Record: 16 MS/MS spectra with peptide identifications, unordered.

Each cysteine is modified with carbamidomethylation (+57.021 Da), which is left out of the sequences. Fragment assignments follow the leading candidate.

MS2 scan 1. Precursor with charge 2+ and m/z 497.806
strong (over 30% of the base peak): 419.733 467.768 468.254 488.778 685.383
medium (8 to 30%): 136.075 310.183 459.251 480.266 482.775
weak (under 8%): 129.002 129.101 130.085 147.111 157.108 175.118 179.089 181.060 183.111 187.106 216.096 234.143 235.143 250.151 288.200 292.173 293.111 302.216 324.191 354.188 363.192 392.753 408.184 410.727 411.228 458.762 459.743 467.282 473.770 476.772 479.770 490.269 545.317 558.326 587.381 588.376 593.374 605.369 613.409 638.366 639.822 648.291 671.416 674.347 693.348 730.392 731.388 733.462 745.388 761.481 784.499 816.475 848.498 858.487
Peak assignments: 147.111 y1 +K, 234.143 y2 +S, 558.326 y5 +RPA, 671.416 y6 +I, 784.499 y7 +L, 392.753 y7^2, 324.191 b3 +(pyro)-QVL, 593.374 b5 +IR, 848.498 b8 +PAS, 129.101 y1-H2O, 130.085 y1-NH3, 183.111 a2
Proposed sequence: (pyro)-QVLIRPASK
Est. probability: 0.90
Also possible: -
Modified residues: cyclisation to pyroglutamate on the N-terminus | Explained intensity: 8% | Bond coverage: 6 of 8 | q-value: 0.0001 | Measured neutral mass: 993.597 Da

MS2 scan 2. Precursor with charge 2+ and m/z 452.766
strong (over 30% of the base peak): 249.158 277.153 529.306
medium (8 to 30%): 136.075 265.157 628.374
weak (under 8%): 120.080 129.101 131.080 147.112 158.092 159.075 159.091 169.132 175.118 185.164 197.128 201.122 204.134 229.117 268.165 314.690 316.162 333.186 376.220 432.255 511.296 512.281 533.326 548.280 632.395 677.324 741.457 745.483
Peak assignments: 175.118 y1 +R, 333.186 y3 +AS, 432.255 y4 +V, 529.306 y5 +P, 265.157 y5^2, 628.374 y6 +V, 314.690 y6^2, 741.457 y7 +L, 277.153 b2 +YL, 376.220 b3 +V, 158.092 y1-NH3, 316.162 y3-NH3, 511.296 y5-H2O, 512.281 y5-NH3, 249.158 a2, 131.080 internal AS-CO, 159.075 internal AS, 169.132 internal VP-CO, 197.128 internal VP, 268.165 internal PVA, 136.075 Imm-Y
Proposed sequence: YLVPVASR
Est. probability: 0.99
Also possible: -
Modified residues: none | Explained intensity: 93% | Bond coverage: 6 of 7 | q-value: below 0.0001 | Organism: Caenorhabditis elegans | Measured neutral mass: 903.517 Da

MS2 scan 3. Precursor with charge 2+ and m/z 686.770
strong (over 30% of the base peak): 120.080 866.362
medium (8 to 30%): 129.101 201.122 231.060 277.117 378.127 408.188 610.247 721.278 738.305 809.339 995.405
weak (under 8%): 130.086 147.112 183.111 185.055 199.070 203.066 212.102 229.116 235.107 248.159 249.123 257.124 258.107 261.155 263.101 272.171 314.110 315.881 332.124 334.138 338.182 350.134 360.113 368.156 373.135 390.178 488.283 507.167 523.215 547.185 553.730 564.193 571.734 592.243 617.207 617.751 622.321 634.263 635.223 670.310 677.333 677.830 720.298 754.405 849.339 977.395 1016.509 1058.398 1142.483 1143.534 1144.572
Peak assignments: 147.112 y1 +K, 248.159 y2 +T, 408.188 y3 +C, 523.215 y4 +D, 610.247 y5 +S, 738.305 y6 +Q, 809.339 y7 +A, 866.362 y8 +G, 995.405 y9 +E, 1142.483 y10 +F, 571.734 y10^2, 231.060 b2 +DD, 378.127 b3 +F, 507.167 b4 +E, 564.193 b5 +G, 635.223 b6 +A, 129.101 y1-H2O, 130.086 y1-NH3, 390.178 y3-H2O, 592.243 y5-H2O, 720.298 y6-H2O, 721.278 y6-NH3, 849.339 y8-NH3, 977.395 y9-H2O, 360.113 b3-H2O, 203.066 a2, 350.134 a3, 235.107 internal DF-CO, 249.123 internal FE-CO, 257.124 internal GAQ, 258.107 internal EGA, 263.101 internal DF, 277.117 internal FE, 334.138 internal FEG, 120.080 Imm-F
Proposed sequence: DDFEGAQSDCTK
Est. probability: 0.99
Also possible: -
Modified residues: only the fixed ones | Explained intensity: 82% | Bond coverage: 10 of 11 | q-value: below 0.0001 | Organism: Caenorhabditis elegans | Measured neutral mass: 1371.525 Da

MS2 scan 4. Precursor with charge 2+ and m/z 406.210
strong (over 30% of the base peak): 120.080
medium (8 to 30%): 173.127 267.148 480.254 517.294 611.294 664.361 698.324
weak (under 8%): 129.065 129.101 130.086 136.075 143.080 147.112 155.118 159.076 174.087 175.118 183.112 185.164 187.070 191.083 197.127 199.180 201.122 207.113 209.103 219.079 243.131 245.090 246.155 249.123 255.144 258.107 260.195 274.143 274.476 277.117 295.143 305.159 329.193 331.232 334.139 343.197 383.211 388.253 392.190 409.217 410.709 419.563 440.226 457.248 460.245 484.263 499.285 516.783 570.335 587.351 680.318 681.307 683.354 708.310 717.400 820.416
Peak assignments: 175.118 y1 +R, 409.217 y3 +SF, 480.254 y4 +A, 611.294 y5 +M, 698.324 y6 +S, 201.122 b2 +LS, 305.159 y2-NH3, 392.190 y3-NH3, 680.318 y6-H2O, 183.112 b2-H2O, 173.127 a2, 159.076 internal AS, 191.083 internal SM-CO, 219.079 internal SM, 120.080 Imm-F
Proposed sequence: LSMASFR
Est. probability: 0.99
Also possible: -
Modified residues: none | Explained intensity: 54% | Bond coverage: 5 of 6 | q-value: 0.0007 | Organism: Caenorhabditis elegans | Measured neutral mass: 810.405 Da

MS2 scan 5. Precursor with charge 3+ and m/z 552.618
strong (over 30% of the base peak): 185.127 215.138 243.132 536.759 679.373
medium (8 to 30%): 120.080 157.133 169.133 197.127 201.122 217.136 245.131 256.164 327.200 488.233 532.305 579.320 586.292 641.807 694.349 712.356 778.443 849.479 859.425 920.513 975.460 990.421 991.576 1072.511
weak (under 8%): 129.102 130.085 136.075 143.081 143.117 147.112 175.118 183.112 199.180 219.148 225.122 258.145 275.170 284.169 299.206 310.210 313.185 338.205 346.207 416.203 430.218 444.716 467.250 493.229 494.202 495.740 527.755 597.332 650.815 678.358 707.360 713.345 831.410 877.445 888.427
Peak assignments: 175.118 y1 +R, 579.320 y4 +YQI, 694.349 y5 +D, 831.410 y6 +H, 416.203 y6^2, 888.427 y7 +G, 444.716 y7^2, 975.460 y8 +S, 488.233 y8^2, 1072.511 y9 +P, 536.759 y9^2, 586.292 y10^2 +V, 650.815 y11^2 +E, 707.360 y12^2 +I, 243.132 b2 +EL, 527.755 y9-H2O^2, 641.807 y11-H2O^2, 225.122 b2-H2O, 338.205 b3-H2O, 467.250 b4-H2O, 215.138 a2, 169.133 internal VP-CO, 197.127 internal VP, 136.075 Imm-Y
Proposed sequence: ELIEVPSGHDYQIR
Est. probability: 0.99
Also possible: -
Modified residues: none | Explained intensity: 48% | Bond coverage: 10 of 13 | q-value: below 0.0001 | Organism: Caenorhabditis elegans | Measured neutral mass: 1654.832 Da

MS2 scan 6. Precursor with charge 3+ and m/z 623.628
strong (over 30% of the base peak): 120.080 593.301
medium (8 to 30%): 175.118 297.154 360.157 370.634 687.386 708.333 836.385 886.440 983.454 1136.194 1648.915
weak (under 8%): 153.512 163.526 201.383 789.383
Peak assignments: 175.118 y1 +R, 593.301 y5, 297.154 y5^2, 708.333 y6 +D, 836.385 y7 +Q, 983.454 y8 +F, 120.080 Imm-F
Proposed sequence: LSQPTPDFFQDPGYTR
Est. probability: 0.90
Also possible: -
Modified residues: none | Explained intensity: 70% | Bond coverage: 5 of 15 | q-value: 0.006 | Organism: Caenorhabditis elegans | Measured neutral mass: 1867.862 Da

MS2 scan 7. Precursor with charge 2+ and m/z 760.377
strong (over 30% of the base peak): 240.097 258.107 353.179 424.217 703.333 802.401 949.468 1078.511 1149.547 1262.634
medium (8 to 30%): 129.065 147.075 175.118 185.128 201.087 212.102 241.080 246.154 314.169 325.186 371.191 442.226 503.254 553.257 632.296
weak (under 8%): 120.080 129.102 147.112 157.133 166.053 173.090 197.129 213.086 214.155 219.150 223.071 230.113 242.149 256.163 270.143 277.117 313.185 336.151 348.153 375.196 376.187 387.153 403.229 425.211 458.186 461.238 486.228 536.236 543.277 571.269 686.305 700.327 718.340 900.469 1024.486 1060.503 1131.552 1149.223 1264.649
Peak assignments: 175.118 y1 +R, 246.154 y2 +A, 375.196 y3 +E, 503.254 y4 +Q, 632.296 y5 +E, 703.333 y6 +A, 802.401 y7 +V, 949.468 y8 +F, 1078.511 y9 +E, 1149.547 y10 +A, 1262.634 y11 +L, 258.107 b2 +EQ, 371.191 b3 +L, 442.226 b4 +A, 571.269 b5 +E, 718.340 b6 +F, 486.228 y4-NH3, 686.305 y6-NH3, 1060.503 y9-H2O, 240.097 b2-H2O, 241.080 b2-NH3, 353.179 b3-H2O, 424.217 b4-H2O, 553.257 b5-H2O, 700.327 b6-H2O, 230.113 a2, 543.277 a5, 157.133 internal LA-CO, 173.090 internal AE-CO, 185.128 internal LA, 201.087 internal AE, 214.155 internal QL-CO, 242.149 internal QL, 277.117 internal EF, 313.185 internal QLA, 314.169 internal LAE, 348.153 internal AEF, 376.187 internal EFV, 458.186 internal AEQE, 461.238 internal LAEF, 120.080 Imm-F
Proposed sequence: EQLAEFVAEQEAR
Est. probability: 0.90
Also possible: -
Modified residues: none | Explained intensity: 88% | Bond coverage: 11 of 12 | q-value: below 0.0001 | Organism: Caenorhabditis elegans | Measured neutral mass: 1518.739 Da

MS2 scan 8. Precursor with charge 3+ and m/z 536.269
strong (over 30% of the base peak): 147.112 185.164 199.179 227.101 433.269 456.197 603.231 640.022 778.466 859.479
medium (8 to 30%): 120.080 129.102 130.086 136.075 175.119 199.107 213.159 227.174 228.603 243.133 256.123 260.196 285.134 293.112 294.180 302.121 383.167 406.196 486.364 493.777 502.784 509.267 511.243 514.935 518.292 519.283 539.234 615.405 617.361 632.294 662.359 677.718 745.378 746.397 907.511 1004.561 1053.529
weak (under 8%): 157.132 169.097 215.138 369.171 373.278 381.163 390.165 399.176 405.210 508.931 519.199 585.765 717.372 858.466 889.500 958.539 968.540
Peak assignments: 147.112 y1 +K, 260.196 y2 +I, 373.278 y3 +L, 486.364 y4 +L, 615.405 y5 +E, 778.466 y6 +Y, 907.511 y7 +E, 1004.561 y8 +P, 502.784 y8^2, 285.134 b2 +HF, 399.176 b3 +N, 456.197 b4 +G, 228.603 b4^2, 603.231 b5 +M(ox), 302.121 b5^2, 129.102 y1-H2O, 130.086 y1-NH3, 889.500 y7-H2O, 493.777 y8-H2O^2, 381.163 b3-H2O, 539.234 b5-CH4SO, 293.112 b5-H2O^2, 514.935 precursor-CH4SO^3, 199.107 internal PE-CO, 199.179 internal LL-CO, 215.138 internal EL-CO, 227.101 internal PE, 227.174 internal LL, 243.133 internal EL, 390.165 internal PEY, 406.196 internal YEL, 632.294 internal PEYEL, 745.378 internal PEYELL, 120.080 Imm-F, 136.075 Imm-Y
Proposed sequence: HFNGM(ox)PEYELLIK
Est. probability: 0.99
Also possible: -
Modified residues: oxidation on M5 | Explained intensity: 60% | Bond coverage: 11 of 12 | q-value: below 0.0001 | Organism: Caenorhabditis elegans | Measured neutral mass: 1605.785 Da

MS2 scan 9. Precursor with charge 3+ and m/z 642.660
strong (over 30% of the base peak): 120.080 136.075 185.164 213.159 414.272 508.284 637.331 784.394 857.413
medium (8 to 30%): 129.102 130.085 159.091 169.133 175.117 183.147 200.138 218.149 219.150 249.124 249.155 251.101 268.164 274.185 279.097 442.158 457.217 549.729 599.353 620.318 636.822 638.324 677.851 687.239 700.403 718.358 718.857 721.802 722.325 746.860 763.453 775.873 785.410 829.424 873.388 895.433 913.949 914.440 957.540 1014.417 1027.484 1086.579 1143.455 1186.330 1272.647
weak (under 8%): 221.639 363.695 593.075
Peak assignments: 218.149 y2 +AK, 414.272 y4 +PV, 599.353 y6 +GQ, 700.403 y7 +T, 957.540 y9 +KE, 1086.579 y10 +E, 1272.647 y11 +W, 636.822 y11^2, 718.358 y12^2 +Y, 775.873 y13^2 +D, 857.413 y14^2 +Y, 913.949 y15^2 +L, 213.159 b2 +VL, 129.102 y1-H2O, 130.085 y1-NH3, 200.138 y2-H2O, 185.164 a2, 251.101 internal YD-CO, 268.164 internal PVA, 279.097 internal YD, 442.158 internal YDY, 136.075 Imm-Y, 159.091 Imm-W, 718.857 y12^2 M+1
Proposed sequence: VLYDYWEKETGQPVAK
Est. probability: 0.99
Also possible: -
Modified residues: none | Explained intensity: 49% | Bond coverage: 11 of 15 | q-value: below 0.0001 | Organism: Caenorhabditis elegans | Measured neutral mass: 1924.958 Da

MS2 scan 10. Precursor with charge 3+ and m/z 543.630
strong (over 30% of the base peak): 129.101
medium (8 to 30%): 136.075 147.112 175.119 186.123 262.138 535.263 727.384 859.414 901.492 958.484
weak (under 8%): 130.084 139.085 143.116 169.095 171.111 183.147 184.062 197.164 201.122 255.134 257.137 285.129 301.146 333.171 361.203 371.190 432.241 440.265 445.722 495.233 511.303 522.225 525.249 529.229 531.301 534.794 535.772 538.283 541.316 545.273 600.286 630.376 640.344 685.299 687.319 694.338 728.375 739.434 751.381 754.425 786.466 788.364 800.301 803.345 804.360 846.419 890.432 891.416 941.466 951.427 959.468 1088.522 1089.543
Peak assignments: 175.119 y1 +R, 440.265 y3 +HK, 511.303 y4 +A, 640.344 y5 +E, 727.384 y6 +S, 890.432 y7 +Y, 445.722 y7^2, 1088.522 y9 +PT, 694.338 y12^2 +GIE, 739.434 b7, 535.772 y9-H2O^2, 600.286 y10-H2O^2, 136.075 Imm-Y
Proposed sequence: KLGIEPTYSEAHKR
Est. probability: 0.90
Also possible: -
Modified residues: none | Explained intensity: 17% | Bond coverage: 8 of 13 | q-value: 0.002 | Organism: Caenorhabditis elegans | Measured neutral mass: 1627.868 Da

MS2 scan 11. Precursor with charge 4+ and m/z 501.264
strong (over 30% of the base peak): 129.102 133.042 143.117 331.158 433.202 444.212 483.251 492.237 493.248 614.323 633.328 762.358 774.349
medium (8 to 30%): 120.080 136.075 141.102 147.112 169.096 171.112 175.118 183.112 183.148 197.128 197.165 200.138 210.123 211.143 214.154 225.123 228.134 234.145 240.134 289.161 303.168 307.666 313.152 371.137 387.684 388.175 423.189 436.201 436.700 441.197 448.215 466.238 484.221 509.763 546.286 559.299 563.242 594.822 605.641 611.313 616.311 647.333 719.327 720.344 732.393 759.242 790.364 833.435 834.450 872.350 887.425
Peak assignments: 147.112 y1 +K, 633.328 y5, 732.393 y6 +V, 833.435 y7 +T, 509.763 y9^2 +AN, 559.299 y10^2 +V, 594.822 y11^2 +A, 611.313 y16^3, 171.112 b2 +AV, 129.102 y1-H2O, 616.311 y5-NH3, 720.344 b14-NH3^2, 143.117 a2
Proposed sequence: AVEKEQEAVANTVSQDRK
Est. probability: 0.90
Also possible: -
Modified residues: none | Explained intensity: 26% | Bond coverage: 8 of 17 | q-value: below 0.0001 | Organism: Caenorhabditis elegans | Measured neutral mass: 2001.027 Da

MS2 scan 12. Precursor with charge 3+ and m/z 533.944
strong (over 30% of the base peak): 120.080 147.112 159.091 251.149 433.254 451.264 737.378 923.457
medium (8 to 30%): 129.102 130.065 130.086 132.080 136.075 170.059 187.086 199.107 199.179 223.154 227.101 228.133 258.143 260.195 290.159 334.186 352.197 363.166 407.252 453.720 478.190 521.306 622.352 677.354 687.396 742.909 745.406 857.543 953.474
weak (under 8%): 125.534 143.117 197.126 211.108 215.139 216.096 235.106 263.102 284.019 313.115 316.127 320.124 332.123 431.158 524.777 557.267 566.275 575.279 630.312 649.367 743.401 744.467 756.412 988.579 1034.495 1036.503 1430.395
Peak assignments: 147.112 y1 +K, 260.195 y2 +L, 521.306 y4 +NF, 622.352 y5 +T, 737.378 y6 +D, 923.457 y7 +W, 575.279 y9^2 +PE, 251.149 b2 +HI, 352.197 b3 +T, 451.264 b4 +V, 677.354 b6 +PE, 129.102 y1-H2O, 130.086 y1-NH3, 453.720 y7-NH3^2, 1034.495 y8-H2O, 566.275 y9-H2O^2, 334.186 b3-H2O, 433.254 b4-H2O, 223.154 a2, 649.367 a6, 197.126 internal VP, 199.107 internal PE-CO, 215.139 internal IT, 216.096 internal TN, 227.101 internal PE, 316.127 internal EW, 363.166 internal TNF, 478.190 internal DTNF, 120.080 Imm-F, 159.091 Imm-W
Proposed sequence: HITVPEWDTNFLK
Est. probability: 0.99
Also possible: -
Modified residues: none | Explained intensity: 71% | Bond coverage: 9 of 12 | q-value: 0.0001 | Organism: Caenorhabditis elegans | Measured neutral mass: 1598.810 Da

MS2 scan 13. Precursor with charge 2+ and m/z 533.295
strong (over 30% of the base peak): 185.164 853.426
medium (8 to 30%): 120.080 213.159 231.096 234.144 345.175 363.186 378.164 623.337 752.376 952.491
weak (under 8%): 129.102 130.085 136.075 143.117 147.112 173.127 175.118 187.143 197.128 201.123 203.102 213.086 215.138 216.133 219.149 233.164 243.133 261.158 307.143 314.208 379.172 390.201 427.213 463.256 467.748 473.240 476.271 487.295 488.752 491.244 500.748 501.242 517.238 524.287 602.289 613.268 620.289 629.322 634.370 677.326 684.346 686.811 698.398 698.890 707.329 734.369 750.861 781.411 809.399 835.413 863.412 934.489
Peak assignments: 147.112 y1 +K, 234.144 y2 +S, 363.186 y3 +E, 476.271 y4 +L, 623.337 y5 +F, 752.376 y6 +E, 853.426 y7 +T, 427.213 y7^2, 952.491 y8 +V, 213.159 b2 +LV, 314.208 b3 +T, 129.102 y1-H2O, 130.085 y1-NH3, 216.133 y2-H2O, 345.175 y3-H2O, 734.369 y6-H2O, 835.413 y7-H2O, 934.489 y8-H2O, 467.748 y8-H2O^2, 185.164 a2, 524.287 precursor-H2O^2, 173.127 internal VT-CO, 201.123 internal VT, 203.102 internal TE-CO, 213.086 internal TE-H2O, 215.138 internal LE-CO, 231.096 internal TE, 233.164 internal FL-CO, 243.133 internal LE, 261.158 internal FL, 378.164 internal TEF, 390.201 internal EFL, 120.080 Imm-F
Proposed sequence: LVTEFLESK
Est. probability: 0.99
Also possible: -
Modified residues: none | Explained intensity: 85% | Bond coverage: 8 of 8 | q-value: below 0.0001 | Organism: Caenorhabditis elegans | Measured neutral mass: 1064.575 Da

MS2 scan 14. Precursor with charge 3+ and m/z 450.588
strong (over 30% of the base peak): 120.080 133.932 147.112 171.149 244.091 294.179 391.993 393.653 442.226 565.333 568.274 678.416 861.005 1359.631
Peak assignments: 147.112 y1 +K, 294.179 y2 +F, 565.333 y5 +TGL, 678.416 y6 +L, 442.226 b4, 171.149 a2, 244.091 internal DQ, 120.080 Imm-F
Proposed sequence: VVDQVMLTGLFK
Est. probability: 0.90
Also possible: -
Modified residues: none | Explained intensity: 67% | Bond coverage: 5 of 11 | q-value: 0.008 | Organism: Caenorhabditis elegans | Measured neutral mass: 1348.742 Da

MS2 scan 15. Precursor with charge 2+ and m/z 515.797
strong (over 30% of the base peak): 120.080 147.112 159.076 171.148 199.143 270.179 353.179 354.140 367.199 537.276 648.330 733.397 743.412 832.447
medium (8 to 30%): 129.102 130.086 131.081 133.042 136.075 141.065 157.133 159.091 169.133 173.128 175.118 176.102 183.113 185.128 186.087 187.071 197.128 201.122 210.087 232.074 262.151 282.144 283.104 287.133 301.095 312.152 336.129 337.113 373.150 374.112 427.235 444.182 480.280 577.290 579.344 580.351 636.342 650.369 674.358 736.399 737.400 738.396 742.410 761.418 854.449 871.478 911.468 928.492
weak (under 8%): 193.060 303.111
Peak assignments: 175.118 y1 +R, 262.151 y2 +S, 577.290 y5 +SVE, 648.330 y6 +A, 761.418 y7 +L, 832.447 y8 +A, 199.143 b2 +VV, 270.179 b3 +A, 171.148 a2
Proposed sequence: VVALASVESR
Est. probability: 0.99
Also possible: -
Modified residues: none | Explained intensity: 26% | Bond coverage: 6 of 9 | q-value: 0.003 | Organism: Caenorhabditis elegans | Measured neutral mass: 1029.579 Da

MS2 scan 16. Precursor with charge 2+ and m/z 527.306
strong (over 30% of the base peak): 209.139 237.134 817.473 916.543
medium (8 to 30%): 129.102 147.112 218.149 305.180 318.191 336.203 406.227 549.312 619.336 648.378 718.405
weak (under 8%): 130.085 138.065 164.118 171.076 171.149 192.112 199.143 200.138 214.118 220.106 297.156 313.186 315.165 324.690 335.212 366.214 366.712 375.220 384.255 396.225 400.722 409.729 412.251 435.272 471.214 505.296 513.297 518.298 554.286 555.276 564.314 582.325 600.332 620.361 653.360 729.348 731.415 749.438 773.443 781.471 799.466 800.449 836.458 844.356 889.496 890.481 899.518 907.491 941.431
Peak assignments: 147.112 y1 +K, 218.149 y2 +A, 305.180 y3 +S, 406.227 y4 +T, 505.296 y5 +V, 619.336 y6 +N, 718.405 y7 +V, 817.473 y8 +V, 916.543 y9 +V, 237.134 b2 +HV, 336.203 b3 +V, 435.272 b4 +V, 549.312 b5 +N, 648.378 b6 +V, 324.690 b6^2, 375.220 b7^2 +T, 836.458 b8 +S, 907.491 b9 +A, 129.102 y1-H2O, 130.085 y1-NH3, 200.138 y2-H2O, 799.466 y8-H2O, 800.449 y8-NH3, 899.518 y9-NH3, 318.191 b3-H2O, 731.415 b7-H2O, 366.214 b7-H2O^2, 409.729 b8-H2O^2, 209.139 a2, 518.298 precursor-H2O^2, 171.149 internal VV-CO, 199.143 internal VV, 214.118 internal VN, 297.156 internal NVT-H2O, 313.186 internal VVN, 315.165 internal NVT, 412.251 internal VVVN
Proposed sequence: HVVVNVTSAK
Est. probability: 0.99
Also possible: -
Modified residues: none | Explained intensity: 89% | Bond coverage: 9 of 9 | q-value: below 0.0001 | Organism: Caenorhabditis elegans | Measured neutral mass: 1052.597 Da

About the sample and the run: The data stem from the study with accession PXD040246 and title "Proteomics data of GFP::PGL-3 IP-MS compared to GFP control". Sampled organism(s): Caenorhabditis elegans. Digestion of the proteins employed trypsin. Fragmentation: HCD; instrument: Orbitrap Exploris 480.